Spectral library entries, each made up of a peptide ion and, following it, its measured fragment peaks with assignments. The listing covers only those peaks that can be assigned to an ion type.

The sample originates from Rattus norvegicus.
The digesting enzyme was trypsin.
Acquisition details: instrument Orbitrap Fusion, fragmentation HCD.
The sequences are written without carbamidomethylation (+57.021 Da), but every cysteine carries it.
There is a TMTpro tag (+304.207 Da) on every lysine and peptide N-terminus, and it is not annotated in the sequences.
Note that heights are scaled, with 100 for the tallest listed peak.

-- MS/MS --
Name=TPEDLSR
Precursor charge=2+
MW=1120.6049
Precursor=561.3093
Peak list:
158.0923|14 = y1-NH3
175.1189|77 = y1
245.1244|13 = y2-NH3
262.1508|7 = y2
305.2142|17 = tag ion
324.1194|2 = int(PED-H2O)
342.1293|28 = int(PED)
357.2245|4 = y3-H2O
358.2080|6 = y3-NH3
375.2350|100 = y3
378.2672|5 = a1
406.2620|34 = b1
455.2136|9 = int(PEDL)
472.2505|2 = y4-H2O
473.2353|7 = y4-NH3
490.2618|19 = y4
542.2452|4 = int(PEDLS)
552.3044|7 = parent-H2O^2
632.3577|7 = b3
699.3300|7 = y6-NH3
716.3572|24 = y6
747.3839|45 = b4
860.4697|5 = b5
Estimated confidence: very strong